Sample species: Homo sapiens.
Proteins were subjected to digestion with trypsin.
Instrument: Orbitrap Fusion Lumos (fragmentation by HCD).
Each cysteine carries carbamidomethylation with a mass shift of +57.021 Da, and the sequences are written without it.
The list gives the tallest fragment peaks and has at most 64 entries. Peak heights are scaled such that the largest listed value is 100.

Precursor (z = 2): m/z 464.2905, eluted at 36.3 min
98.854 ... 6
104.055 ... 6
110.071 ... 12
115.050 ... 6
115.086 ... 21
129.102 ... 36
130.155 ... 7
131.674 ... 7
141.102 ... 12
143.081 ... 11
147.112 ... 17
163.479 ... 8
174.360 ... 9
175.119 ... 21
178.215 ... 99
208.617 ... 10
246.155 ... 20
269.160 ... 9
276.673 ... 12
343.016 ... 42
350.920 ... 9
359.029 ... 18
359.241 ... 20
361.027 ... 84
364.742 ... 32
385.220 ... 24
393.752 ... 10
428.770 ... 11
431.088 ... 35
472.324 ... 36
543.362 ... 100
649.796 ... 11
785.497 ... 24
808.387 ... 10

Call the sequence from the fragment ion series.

For precursor m/z 464.2905 and charge 2+: neutral mass 926.566 Da.

Stepping through the y ions from the C-terminus, beginning from water plus a proton (19.018):
y1 175.119: +156.101 = R
y2 246.155: +71.036 = A
y3 359.241: +113.086 = L/I
y4 472.324: +113.083 = L/I
y5 543.362: +71.038 = A
y 785.497: +242.135 = tentatively E + L/I, or K + N, order unknown
Last y ion to MH+: 142.08 = possibly A + A

b series, read from the N-terminus, beginning at a proton (1.007):
b2 143.081: +142.074 = possibly A + A
b 385.220: +242.139 = tentatively E + L/I, or K + N, order unknown

From these steps alone: [gap 142.074][gap 242.139]ALLAR. Mass does not tell L from I, so L stands for either.

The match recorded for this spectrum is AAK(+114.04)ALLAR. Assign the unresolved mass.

Gap 142.074 -> AA (142.074)
Gap 242.139 -> K(+114.04) (242.138)
The whole peptide comes to 926.566 Da, against 926.566 measured.

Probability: 99%
Peak labels:
y5: 543.362
y4: 472.324
y6: 785.497
b3: 385.220
a2: 115.086
y1: 175.119
y3: 359.241
y2: 246.155
y7++: 428.770
b2: 143.081